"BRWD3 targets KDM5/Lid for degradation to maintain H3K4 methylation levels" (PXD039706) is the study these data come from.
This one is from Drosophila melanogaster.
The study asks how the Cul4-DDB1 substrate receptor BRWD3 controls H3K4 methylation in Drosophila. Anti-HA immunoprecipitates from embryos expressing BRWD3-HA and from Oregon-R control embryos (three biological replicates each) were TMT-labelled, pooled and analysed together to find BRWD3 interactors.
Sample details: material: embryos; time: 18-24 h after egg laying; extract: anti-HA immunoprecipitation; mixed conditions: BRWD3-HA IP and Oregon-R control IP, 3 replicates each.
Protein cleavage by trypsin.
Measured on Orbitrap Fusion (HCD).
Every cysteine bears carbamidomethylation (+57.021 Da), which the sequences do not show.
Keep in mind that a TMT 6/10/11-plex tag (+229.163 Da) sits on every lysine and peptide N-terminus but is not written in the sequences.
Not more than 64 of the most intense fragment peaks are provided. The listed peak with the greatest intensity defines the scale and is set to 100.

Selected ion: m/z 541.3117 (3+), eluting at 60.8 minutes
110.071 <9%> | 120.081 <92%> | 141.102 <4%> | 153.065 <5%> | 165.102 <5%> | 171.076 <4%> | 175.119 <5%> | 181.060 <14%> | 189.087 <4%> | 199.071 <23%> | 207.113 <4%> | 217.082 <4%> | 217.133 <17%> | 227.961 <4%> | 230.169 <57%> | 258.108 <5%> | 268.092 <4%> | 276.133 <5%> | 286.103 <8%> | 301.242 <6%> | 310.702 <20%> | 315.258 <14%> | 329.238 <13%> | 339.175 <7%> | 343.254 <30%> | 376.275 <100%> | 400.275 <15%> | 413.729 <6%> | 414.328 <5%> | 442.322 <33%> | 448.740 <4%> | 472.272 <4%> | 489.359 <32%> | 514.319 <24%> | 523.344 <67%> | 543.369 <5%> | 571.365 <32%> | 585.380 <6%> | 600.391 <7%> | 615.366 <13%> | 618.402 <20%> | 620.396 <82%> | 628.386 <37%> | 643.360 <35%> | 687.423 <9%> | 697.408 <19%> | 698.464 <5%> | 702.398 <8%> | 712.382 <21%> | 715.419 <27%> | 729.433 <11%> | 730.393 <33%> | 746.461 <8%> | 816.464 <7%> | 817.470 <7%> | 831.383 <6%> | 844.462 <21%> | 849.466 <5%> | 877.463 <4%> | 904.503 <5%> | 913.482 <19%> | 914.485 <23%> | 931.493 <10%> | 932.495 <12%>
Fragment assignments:
- 376.275: y1+
- 523.344: y2+
- 620.396: y3+
- 310.702: y3++
- 343.254: b1+
- 442.322: b2+
- 571.365: b3+
- 628.386: b4+
- 715.419: b5+
- 844.462: b6+
- 931.493: b7+
- 697.408: b5-H2O+
- 913.482: b7-H2O+
- 315.258: a1+
- 414.328: a2+
- 543.369: a3+
- 600.391: a4+
- 687.423: a5+
- 816.464: a6+
- 189.087: internal SE-CO
- 199.071: internal SE-H2O
- 217.082: internal SE
- 120.081: immonium F
- 230.169: tag ion
- 817.470: a6+ 13C
Putative peptide: IVEGSESAPFK - almost certain
PTMs: only the fixed ones
Molecular formula: C68[13C]8H122N14[15N]2O22
Theoretical neutral mass: 1620.9129 Da
Bonds covered: 10 of 10
From protein: Gelsolin (Gel, Q07171)
Protein positions: 389-399
Observed mass: 1620.913 Da
Residues whose order the peaks leave open: none